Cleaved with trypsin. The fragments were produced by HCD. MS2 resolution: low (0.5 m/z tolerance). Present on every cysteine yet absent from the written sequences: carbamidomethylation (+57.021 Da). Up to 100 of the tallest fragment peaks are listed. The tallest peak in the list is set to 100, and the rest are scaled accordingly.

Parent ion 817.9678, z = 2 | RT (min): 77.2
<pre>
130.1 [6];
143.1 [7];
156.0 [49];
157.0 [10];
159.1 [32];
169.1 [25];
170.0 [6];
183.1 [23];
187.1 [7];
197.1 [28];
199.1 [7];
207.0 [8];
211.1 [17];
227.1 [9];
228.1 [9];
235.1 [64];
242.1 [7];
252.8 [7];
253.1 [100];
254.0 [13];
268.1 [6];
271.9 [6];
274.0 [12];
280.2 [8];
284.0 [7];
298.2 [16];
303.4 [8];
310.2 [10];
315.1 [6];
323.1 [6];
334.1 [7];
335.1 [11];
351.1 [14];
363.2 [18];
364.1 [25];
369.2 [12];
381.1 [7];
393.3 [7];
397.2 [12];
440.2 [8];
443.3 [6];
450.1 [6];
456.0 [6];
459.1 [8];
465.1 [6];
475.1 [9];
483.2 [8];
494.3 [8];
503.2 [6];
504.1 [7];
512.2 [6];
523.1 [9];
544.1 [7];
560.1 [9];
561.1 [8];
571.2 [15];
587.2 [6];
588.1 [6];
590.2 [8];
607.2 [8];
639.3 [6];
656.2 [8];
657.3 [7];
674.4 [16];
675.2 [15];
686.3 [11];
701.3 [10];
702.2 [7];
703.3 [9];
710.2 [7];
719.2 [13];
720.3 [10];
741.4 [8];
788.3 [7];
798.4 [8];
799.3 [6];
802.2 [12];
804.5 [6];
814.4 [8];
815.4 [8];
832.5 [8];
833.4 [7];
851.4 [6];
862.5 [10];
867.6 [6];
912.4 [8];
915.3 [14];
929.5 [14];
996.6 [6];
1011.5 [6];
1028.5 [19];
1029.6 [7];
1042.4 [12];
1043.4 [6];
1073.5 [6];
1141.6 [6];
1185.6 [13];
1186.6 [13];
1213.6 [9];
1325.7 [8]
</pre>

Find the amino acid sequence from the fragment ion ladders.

Precursor (2+) at m/z 817.9678: neutral mass 1633.921 Da.

The y series is read from the C-terminus and starts from water plus a proton (19.018):
y1 156.0: +137.0 = H
y2 253.1: +97.1 = P
y3 381.1: +128.0 = K/Q
y4 494.3: +113.2 = L/I
y5 607.2: +112.9 = L/I
y? 996.6: +389.4 = a gap, left open
y? 1325.7: +329.1 = a gap, left open
Delta (MH+ - last y): 309.2 = a gap, left open

Starting from a proton (1.007), the b series reads from the N-terminus:
b2 197.1: +196.1 = possibly P + V (order not shown)
b3 310.2: +113.1 = L/I
b4 397.2: +87.0 = S
b? 639.3: +242.1 = possibly E + L/I, or K/Q + N (order not shown)
b? 802.2: +162.9 = Y
b? 915.3: +113.1 = L/I
b? 1028.5: +113.2 = L/I
b? 1141.6: +113.1 = L/I

Partial sequence: [196.1]LS[242.1]YLLLL(K/Q)PH. Any L could be I.

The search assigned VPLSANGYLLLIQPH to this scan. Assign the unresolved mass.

196.1: VP, 196.121 by calculation
242.1: ANG, 242.102 by calculation
The whole peptide comes to 1633.919 Da, against 1633.921 measured.

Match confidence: 99%
Peak assignments: 253.1 is y2, 235.1 is y2-H2O, 156.0 is y1, 197.1 is b2, 169.1 is a2, 364.1 is y3-NH3, 1028.5 is b10, 363.2 is y3-H2O, 915.3 is b9, 802.2 is b8, 397.2 is b4, 369.2 is a4, 310.2 is b3, 607.2 is y5, 1325.7 is y12, 440.2 is a5, 815.4 is y7-H2O, 494.3 is y4, 1029.6 is b10 iso1, 381.1 is y3, 996.6 is y8, 639.3 is b7, 1011.5 is b10-NH3, 1141.6 is b11